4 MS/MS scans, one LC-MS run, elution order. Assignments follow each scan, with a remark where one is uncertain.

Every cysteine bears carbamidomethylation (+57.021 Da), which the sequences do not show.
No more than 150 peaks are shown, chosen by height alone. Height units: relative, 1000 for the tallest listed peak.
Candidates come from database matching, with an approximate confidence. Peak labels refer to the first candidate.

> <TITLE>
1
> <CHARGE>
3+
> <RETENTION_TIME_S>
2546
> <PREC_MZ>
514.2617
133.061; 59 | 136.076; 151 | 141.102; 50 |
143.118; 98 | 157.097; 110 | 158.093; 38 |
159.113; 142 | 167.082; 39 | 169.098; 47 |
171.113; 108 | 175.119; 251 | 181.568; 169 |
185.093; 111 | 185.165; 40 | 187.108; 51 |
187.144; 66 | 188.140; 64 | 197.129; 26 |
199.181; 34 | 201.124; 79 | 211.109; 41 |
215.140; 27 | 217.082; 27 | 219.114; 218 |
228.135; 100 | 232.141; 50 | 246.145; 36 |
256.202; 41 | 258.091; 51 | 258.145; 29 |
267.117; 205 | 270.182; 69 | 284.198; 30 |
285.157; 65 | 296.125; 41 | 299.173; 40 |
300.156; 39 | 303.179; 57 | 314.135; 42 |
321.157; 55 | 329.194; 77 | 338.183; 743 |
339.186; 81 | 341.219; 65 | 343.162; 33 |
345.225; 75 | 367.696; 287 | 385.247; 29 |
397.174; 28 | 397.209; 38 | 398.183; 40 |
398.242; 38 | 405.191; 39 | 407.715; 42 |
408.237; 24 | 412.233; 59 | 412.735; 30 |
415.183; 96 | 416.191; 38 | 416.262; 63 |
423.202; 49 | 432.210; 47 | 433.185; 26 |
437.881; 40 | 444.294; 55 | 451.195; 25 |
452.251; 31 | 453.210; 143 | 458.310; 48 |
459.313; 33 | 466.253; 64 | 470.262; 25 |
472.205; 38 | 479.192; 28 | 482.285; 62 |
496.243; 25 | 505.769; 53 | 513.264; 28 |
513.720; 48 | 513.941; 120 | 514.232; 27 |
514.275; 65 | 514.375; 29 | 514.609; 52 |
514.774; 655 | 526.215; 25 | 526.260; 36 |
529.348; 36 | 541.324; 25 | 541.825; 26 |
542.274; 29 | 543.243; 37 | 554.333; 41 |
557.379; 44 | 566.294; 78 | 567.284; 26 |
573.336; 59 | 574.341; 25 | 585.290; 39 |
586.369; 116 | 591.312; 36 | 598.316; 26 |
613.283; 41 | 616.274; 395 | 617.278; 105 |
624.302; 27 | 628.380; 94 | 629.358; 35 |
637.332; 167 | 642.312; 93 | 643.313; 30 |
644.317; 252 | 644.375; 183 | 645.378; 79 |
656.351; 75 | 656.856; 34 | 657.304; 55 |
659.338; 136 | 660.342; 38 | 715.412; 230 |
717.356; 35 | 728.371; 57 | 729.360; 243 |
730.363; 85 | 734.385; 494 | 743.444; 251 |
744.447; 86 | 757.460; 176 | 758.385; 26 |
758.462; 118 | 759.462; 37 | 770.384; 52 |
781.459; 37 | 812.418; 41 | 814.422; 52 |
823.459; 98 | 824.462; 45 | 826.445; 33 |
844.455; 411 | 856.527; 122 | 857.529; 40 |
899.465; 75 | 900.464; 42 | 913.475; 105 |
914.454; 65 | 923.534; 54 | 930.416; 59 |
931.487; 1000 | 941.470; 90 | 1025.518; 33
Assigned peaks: 175.119 is y1 +R, 338.183 is y2 +Y, 453.210 is y3 +D, 616.274 is y4 +Y, 729.360 is y5 +I, 899.465 is y6 +K[Acetyl], 228.135 is b2 +VQ, 343.162 is b3 +D, 472.205 is b4 +E, 642.312 is b5 +K[Acetyl], 812.418 is b6 +K[Acetyl], 158.093 is y1-NH3, 321.157 is y2-NH3, 211.109 is b2-NH3, 624.302 is b5-H2O, 397.174 is internal DEK[Acetyl]-H2O, 415.183 is internal DEK[Acetyl], 452.251 is internal EK[Acetyl]K[Acetyl]-H2O, 470.262 is internal EK[Acetyl]K[Acetyl], 543.243 is internal QDEK[Acetyl], 585.290 is internal DEK[Acetyl]K[Acetyl], 136.076 is Imm-Y, 143.118 is Imm-K(ac), 339.186 is y2 M+1, 617.278 is y4 M+1, 643.313 is b5 M+1, 730.363 is y5 M+1, 900.464 is y6 M+1
Best hit: VQDEK[Acetyl]K[Acetyl]IYDYR (confidence 0.90)
Protein's organism: Saccharomyces cerevisiae

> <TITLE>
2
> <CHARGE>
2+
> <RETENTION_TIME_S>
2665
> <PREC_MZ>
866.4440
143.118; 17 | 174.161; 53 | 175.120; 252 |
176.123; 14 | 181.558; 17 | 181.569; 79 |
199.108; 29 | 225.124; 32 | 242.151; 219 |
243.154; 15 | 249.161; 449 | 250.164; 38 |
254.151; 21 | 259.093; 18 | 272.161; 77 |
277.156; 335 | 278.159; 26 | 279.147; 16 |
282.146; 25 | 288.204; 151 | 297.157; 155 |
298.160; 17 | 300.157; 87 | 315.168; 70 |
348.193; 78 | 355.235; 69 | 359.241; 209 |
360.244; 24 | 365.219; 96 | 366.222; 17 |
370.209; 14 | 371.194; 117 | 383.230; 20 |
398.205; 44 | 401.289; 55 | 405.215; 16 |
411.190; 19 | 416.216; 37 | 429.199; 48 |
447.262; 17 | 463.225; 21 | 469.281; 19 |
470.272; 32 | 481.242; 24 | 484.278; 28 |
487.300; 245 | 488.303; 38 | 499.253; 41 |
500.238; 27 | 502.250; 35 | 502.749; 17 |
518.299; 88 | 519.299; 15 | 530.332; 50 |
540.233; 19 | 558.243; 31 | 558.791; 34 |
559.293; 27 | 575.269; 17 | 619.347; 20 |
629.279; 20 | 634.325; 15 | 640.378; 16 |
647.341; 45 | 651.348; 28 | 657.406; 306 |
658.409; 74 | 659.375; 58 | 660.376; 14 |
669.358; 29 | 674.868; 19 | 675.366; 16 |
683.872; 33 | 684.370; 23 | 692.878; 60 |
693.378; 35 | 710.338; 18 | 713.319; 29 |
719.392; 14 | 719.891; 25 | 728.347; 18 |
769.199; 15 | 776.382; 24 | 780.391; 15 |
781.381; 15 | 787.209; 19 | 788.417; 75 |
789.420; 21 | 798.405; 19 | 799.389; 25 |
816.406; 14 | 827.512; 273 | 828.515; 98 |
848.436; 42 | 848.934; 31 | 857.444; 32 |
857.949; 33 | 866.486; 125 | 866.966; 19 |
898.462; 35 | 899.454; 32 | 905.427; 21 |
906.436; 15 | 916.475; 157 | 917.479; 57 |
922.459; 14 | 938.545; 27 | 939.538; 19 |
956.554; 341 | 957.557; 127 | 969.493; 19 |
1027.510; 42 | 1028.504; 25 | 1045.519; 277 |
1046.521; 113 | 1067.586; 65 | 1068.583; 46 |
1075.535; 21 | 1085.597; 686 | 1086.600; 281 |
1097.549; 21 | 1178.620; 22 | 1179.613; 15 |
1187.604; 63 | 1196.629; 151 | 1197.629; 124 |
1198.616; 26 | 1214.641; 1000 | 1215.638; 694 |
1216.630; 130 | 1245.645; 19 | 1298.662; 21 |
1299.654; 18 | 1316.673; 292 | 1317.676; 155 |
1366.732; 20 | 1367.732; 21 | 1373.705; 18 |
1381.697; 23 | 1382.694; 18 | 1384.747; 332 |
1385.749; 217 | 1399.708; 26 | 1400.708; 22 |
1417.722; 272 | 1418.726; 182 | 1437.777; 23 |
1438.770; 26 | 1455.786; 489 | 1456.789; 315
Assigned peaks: 175.120 is y1 +R, 288.204 is y2 +L, 401.289 is y3 +L, 530.332 is y4 +E, 659.375 is y5 +E, 788.417 is y6 +E, 916.475 is y7 +Q, 1045.519 is y8 +E, 1316.673 is y10 +TK[Acetyl], 1417.722 is y11 +T, 315.168 is b3 +GSK[Acetyl], 416.216 is b4 +T, 816.406 is b7 +TK[Acetyl]E, 898.462 is y7-H2O, 899.454 is y7-NH3, 1027.510 is y8-H2O, 1298.662 is y10-H2O, 1399.708 is y11-H2O, 297.157 is b3-H2O, 398.205 is b4-H2O, 499.253 is b5-H2O, 500.238 is b5-NH3, 669.358 is b6-H2O, 798.405 is b7-H2O, 799.389 is b7-NH3, 857.444 is precursor-H2O(2+), 502.250 is internal TTK[Acetyl]E, 143.118 is Imm-K(ac), 176.123 is y1 M+1, 298.160 is b3-H2O M+1, 660.376 is y5 M+1, 789.420 is y6 M+1, 857.949 is precursor-H2O(2+) M+1, 917.479 is y7 M+1, 1028.504 is y8-H2O M+1, 1046.521 is y8 M+1, 1299.654 is y10-H2O M+1, 1317.676 is y10 M+1, 1400.708 is y11-H2O M+1, 1418.726 is y11 M+1
Best hit: GSK[Acetyl]TTK[Acetyl]EQEEELLR (confidence 0.90)
Protein's organism: Saccharomyces cerevisiae

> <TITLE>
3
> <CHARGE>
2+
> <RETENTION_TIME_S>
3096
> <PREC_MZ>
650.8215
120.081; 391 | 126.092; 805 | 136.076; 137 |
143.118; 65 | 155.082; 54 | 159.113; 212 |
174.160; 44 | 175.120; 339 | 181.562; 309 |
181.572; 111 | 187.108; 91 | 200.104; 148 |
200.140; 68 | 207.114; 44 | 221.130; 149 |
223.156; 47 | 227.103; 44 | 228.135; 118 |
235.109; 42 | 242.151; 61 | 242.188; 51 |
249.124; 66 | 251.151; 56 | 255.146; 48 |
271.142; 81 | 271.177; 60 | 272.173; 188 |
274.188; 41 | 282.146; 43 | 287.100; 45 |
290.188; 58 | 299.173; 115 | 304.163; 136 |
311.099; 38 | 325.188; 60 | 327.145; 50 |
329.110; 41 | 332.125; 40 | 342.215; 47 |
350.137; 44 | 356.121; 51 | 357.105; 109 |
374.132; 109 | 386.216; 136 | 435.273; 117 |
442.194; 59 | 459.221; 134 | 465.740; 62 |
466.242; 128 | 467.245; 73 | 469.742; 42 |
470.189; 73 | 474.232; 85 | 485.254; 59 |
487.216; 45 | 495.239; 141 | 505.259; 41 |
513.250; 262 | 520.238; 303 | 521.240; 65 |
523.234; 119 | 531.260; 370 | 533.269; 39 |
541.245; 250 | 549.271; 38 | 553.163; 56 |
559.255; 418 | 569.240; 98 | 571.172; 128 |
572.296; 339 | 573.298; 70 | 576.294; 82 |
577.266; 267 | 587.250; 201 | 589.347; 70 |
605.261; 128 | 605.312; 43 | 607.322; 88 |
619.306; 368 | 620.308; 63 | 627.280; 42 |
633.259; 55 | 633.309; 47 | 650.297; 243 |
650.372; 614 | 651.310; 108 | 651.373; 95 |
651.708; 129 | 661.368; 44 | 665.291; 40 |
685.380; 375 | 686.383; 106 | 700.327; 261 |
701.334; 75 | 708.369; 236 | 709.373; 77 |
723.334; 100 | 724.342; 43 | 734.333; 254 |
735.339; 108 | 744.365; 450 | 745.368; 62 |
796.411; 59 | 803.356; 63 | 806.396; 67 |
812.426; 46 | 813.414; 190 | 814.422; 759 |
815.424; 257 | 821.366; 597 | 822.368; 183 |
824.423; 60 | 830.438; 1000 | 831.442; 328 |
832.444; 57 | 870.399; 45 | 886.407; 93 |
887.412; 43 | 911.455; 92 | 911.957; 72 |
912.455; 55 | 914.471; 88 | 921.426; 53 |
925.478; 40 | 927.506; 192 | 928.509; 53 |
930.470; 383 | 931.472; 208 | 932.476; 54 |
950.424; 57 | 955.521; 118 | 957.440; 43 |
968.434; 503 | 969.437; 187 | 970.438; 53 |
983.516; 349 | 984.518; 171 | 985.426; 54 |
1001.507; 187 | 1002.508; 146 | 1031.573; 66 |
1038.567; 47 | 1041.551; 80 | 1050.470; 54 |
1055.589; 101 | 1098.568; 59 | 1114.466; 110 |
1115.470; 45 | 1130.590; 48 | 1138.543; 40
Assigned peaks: 175.120 is y1 +R, 272.173 is y2 +P, 386.216 is y3 +N, 572.296 is y4 +W, 685.380 is y5 +I, 814.422 is y6 +E, 927.506 is y7 +I, 1041.551 is y8 +N, 1098.568 is y9 +G, 374.132 is b4, 487.216 is b5 +I, 255.146 is y2-NH3, 796.411 is y6-H2O, 356.121 is b4-H2O, 357.105 is b4-NH3, 470.189 is b5-NH3, 459.221 is a5, 573.298 is y4 M+1, 686.383 is y5 M+1, 815.424 is y6 M+1, 928.509 is y7 M+1
Best hit: SN[Deamidated]GNIEIWNPR (confidence 0.99)
Protein's organism: Saccharomyces cerevisiae

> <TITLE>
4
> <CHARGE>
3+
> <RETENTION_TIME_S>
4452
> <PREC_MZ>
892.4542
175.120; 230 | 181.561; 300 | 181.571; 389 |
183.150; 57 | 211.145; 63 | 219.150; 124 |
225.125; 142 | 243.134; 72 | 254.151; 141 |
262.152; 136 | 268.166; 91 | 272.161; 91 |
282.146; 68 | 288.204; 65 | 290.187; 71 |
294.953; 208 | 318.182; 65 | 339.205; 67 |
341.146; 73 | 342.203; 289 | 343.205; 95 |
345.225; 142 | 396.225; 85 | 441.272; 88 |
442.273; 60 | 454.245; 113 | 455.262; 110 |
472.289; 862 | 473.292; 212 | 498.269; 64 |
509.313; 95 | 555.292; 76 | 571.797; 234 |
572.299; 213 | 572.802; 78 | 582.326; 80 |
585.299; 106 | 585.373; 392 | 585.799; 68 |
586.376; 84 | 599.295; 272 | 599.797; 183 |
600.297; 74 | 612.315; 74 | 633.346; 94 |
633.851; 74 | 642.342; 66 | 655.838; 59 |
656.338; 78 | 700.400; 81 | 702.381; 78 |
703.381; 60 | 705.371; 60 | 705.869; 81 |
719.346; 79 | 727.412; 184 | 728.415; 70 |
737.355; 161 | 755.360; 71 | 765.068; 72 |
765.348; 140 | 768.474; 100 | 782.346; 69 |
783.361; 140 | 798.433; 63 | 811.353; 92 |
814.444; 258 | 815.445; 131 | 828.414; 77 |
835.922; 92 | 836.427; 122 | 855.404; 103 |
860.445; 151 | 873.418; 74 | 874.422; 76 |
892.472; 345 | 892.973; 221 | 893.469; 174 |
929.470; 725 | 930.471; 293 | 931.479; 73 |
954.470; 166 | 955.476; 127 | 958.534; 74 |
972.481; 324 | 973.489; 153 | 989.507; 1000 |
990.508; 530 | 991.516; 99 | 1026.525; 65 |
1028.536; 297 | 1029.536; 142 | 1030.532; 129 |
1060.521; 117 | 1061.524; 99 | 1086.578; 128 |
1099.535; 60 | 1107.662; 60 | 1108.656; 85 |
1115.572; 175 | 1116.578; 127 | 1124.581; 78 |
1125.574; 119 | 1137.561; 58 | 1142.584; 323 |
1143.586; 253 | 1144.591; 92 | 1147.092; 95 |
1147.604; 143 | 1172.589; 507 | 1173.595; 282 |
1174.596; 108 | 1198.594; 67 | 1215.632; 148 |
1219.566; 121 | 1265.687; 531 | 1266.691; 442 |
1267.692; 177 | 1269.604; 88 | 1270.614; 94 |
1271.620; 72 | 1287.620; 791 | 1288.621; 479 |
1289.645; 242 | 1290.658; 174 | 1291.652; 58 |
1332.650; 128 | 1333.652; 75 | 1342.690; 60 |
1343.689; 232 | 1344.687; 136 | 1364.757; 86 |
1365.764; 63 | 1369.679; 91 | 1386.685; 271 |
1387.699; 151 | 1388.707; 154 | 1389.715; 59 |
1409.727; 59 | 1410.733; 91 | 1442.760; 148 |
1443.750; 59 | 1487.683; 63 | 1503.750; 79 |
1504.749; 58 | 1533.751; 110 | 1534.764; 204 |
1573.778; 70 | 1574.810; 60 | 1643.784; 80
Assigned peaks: 175.120 is y1 +R, 262.152 is y2 +S, 472.289 is y4 +PI, 585.373 is y5 +L, 700.400 is y6 +D, 814.444 is y7 +N, 929.470 is y8 +D, 1028.536 is y9 +V, 1115.572 is y10 +S, 1172.589 is y11 +G, 1287.620 is y12 +D, 1386.685 is y13 +V, 1533.751 is y14 +F, 268.166 is b2 +K[Acetyl]P, 454.245 is b3 +W, 555.292 is b4 +T, 612.315 is b5 +G, 873.418 is b8 +SSS, 972.481 is b9 +V, 1142.584 is b10 +K[Acetyl], 571.797 is b10(2+), 1289.645 is b11 +F, 1503.750 is b13 +VD, 455.262 is y4-NH3, 1269.604 is y12-H2O, 855.404 is b8-H2O, 954.470 is b9-H2O, 1124.581 is b10-H2O, 1198.594 is b22-H2O(2+), 183.150 is internal LP-CO, 211.145 is internal LP, 290.187 is internal K[Acetyl]F-CO, 318.182 is internal K[Acetyl]F, 473.292 is y4 M+1, 572.299 is b10(2+) M+1, 572.802 is b10(2+) M+2, 586.376 is y5 M+1, 815.445 is y7 M+1, 874.422 is b8 M+1, 930.471 is y8 M+1, 931.479 is y8 M+2, 955.476 is b9-H2O M+1, 973.489 is b9 M+1, 1029.536 is y9 M+1, 1030.532 is y9 M+2, 1116.578 is y10 M+1, 1143.586 is b10 M+1, 1144.591 is b10 M+2, 1173.595 is y11 M+1, 1174.596 is y11 M+2, 1270.614 is y12-H2O M+1, 1271.620 is y12-H2O M+2, 1288.621 is y12 M+1, 1290.658 is b11 M+1, 1291.652 is b11 M+2, 1387.699 is y13 M+1, 1388.707 is y13 M+2, 1389.715 is y13 M+3, 1504.749 is b13 M+1
Best hit: K[Acetyl]PWTGSSSVK[Acetyl]FVDGSVDNDLPISR (confidence 0.60)

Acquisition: The sample is from Saccharomyces cerevisiae. Sample conditions: material: cells; medium: medium lacking leucine and uracil. The digestion used trypsin. How were the spectra acquired? On Orbitrap Eclipse, using HCD.